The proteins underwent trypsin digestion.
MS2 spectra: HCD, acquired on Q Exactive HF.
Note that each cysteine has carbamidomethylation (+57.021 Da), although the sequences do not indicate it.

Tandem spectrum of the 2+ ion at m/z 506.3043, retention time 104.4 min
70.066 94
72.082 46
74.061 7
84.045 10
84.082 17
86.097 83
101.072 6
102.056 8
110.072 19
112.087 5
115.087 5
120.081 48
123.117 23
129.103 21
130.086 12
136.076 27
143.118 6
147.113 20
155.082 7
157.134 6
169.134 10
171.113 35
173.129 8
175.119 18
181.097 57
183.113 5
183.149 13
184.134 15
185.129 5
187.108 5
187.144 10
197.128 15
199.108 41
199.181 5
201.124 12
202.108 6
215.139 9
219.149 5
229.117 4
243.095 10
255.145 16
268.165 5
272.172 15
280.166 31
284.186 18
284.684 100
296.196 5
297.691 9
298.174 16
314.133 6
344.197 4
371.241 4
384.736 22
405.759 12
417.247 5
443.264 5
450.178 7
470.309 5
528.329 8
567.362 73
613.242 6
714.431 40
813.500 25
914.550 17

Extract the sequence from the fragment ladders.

The neutral mass is 1010.594 Da for the 2+ precursor at m/z 506.3043.

Series: y; read from: C-terminus; start: water plus a proton (19.018):
y1 175.119: +156.101 = R
y2 272.172: +97.053 = P
y3 371.241: +99.069 = V
y4 470.309: +99.068 = V
y5 567.362: +97.053 = P
y6 714.431: +147.069 = F
y7 813.500: +99.069 = V
y8 914.550: +101.050 = T
Step from the last y ion to MH+: 97.05 = P

From the N-terminus, the b series, with one proton (1.007) as its origin:
b2 199.108: +198.101 = a gap, perhaps P + T
b3 298.174: +99.066 = V

It matches PTVFPVVPR, which is 1010.591 Da by calculation.

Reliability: 99%
Peak annotations:
| m/z | ion |
|---|---|
| 175.119 | y1 |
| 272.172 | y2 |
| 371.241 | y3 |
| 470.309 | y4 |
| 567.362 | y5 |
| 284.186 | y5^2+ |
| 714.431 | y6 |
| 813.500 | y7 |
| 914.550 | y8 |
| 199.108 | b2 |
| 298.174 | b3 |
| 255.145 | y2-NH3 |
| 181.097 | b2-H2O |
| 280.166 | b3-H2O |
| 171.113 | a2 |
| 169.134 | int(PV-CO) |
| 173.129 | int(TV-CO) |
| 183.113 | int(TV-H2O) |
| 197.128 | int(PV) |
| 201.124 | int(TV) |
| 296.196 | int(PVV) |
| 344.197 | int(VFP) |
| 443.264 | int(VFPV) |
| 70.066 | Imm-P |
| 72.082 | Imm-V |
| 74.061 | Imm-T |
| 112.087 | Imm-R-NH3 |
| 120.081 | Imm-F |